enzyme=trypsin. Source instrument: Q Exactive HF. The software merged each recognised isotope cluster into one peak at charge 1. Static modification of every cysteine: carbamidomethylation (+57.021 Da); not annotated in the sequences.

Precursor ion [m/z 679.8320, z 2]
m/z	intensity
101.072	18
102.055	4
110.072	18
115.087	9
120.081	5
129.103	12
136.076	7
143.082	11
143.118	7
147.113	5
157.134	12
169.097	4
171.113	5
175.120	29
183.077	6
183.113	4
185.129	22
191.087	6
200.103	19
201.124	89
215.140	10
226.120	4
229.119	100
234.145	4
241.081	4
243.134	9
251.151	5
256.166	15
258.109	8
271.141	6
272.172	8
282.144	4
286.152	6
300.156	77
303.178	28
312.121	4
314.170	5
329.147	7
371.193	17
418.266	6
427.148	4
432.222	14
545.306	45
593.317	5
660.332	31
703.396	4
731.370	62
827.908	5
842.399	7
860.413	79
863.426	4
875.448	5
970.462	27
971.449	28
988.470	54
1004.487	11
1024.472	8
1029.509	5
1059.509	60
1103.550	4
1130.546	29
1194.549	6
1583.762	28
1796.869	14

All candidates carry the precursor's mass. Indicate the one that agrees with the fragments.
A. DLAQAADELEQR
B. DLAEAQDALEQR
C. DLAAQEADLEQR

C fits best.

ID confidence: almost certain, 99%
Assigned peaks:
101.072	immonium Q
102.055	immonium E
115.087	internal-AA-28
143.082	internal-AA
157.134	internal-LA-28
175.120	y1
185.129	internal-LA
200.103	internal-AQ
201.124	a2
215.140	internal-LE-28
229.119	b2
243.134	internal-LE
256.166	internal-LAA
258.109	internal-QE
271.141	internal-AAQ
282.144	b3-18
286.152	y2-17
300.156	b3
303.178	y2
329.147	internal-AQE
371.193	b4
432.222	y3
545.306	y4
660.332	y5
731.370	y6
842.399	y7-18
860.413	y7
970.462	y8-18
971.449	y8-17
988.470	y8
1059.509	y9
1130.546	y10